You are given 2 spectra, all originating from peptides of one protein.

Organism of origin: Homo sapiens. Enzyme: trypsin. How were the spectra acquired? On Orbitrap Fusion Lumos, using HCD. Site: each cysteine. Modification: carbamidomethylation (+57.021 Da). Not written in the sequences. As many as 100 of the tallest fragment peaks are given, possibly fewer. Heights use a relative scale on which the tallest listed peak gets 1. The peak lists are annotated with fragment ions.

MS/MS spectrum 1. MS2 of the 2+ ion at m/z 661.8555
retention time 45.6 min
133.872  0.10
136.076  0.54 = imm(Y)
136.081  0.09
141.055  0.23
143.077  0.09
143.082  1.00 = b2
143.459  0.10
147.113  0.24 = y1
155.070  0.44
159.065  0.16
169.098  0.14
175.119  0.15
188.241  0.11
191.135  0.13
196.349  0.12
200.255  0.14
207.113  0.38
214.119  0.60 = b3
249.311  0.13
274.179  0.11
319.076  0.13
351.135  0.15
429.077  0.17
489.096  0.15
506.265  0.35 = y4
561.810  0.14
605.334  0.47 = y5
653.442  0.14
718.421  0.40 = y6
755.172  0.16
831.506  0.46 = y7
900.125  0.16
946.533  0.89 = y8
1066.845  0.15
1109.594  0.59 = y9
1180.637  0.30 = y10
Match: AAAYDLLVEMVK
Match probability: 99%

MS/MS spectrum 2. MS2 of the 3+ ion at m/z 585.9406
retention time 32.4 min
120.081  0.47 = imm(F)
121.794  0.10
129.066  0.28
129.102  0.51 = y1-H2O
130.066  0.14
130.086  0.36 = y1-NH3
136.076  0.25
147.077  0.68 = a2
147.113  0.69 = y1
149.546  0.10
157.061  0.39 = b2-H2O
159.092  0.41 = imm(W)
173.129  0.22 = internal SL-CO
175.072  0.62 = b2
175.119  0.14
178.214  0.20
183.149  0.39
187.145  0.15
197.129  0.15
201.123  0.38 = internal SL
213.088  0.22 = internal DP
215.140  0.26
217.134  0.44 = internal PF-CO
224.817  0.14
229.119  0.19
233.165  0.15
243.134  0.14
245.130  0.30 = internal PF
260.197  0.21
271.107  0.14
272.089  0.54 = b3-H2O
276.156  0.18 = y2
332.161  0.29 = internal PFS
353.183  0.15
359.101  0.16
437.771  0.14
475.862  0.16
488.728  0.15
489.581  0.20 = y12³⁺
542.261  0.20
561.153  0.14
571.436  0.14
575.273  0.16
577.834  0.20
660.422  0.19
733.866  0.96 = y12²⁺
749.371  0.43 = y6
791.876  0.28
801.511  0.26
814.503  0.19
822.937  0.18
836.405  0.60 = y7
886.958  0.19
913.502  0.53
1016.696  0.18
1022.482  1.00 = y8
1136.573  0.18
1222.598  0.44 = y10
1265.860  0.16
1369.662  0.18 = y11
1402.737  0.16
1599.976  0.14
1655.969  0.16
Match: SSDPFSLWSTDEKEK
Match probability: 99%

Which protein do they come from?
Ubiquitin carboxyl-terminal hydrolase 34 (USP34, Q70CQ2).